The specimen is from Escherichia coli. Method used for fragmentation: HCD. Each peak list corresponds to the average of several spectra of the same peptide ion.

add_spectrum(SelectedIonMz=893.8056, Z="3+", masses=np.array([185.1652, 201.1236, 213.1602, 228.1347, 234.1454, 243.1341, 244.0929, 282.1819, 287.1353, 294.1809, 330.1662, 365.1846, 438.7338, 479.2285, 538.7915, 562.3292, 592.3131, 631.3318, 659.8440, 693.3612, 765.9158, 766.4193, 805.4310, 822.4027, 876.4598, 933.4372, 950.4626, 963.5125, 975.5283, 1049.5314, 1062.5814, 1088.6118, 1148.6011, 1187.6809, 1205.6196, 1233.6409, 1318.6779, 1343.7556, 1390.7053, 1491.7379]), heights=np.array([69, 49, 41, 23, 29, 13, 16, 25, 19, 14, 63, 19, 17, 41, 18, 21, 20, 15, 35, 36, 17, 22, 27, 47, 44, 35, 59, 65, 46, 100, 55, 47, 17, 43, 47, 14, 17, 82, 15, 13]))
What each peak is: 234.1454 -> y2 | 365.1846 -> y3 | 479.2285 -> y4 | 592.3131 -> y5 | 693.3612 -> y6 | 822.4027 -> y7 | 950.4626 -> y8 | 1049.5314 -> y9 | 1148.6011 -> y10 | 1205.6196 -> y11 | 213.1602 -> b2 | 1088.6118 -> b11 | 1187.6809 -> b12 | 933.4372 -> y8-NH3 | 185.1652 -> a2 | 201.1236 -> internal VT | 228.1347 -> internal VQ | 244.0929 -> internal GDA | 562.3292 -> internal PITIH
Possible peptides:
* VLPITIHGDAAVTGQ(deam)GVVQETLNMSK (very high, 99%)
Calculated monoisotopic mass: 2678.3949 Da
Explained intensity: 54%
Organism: Escherichia coli
Order taken from the database: V1-L2, P3-A11, T13-Q15, S25-K26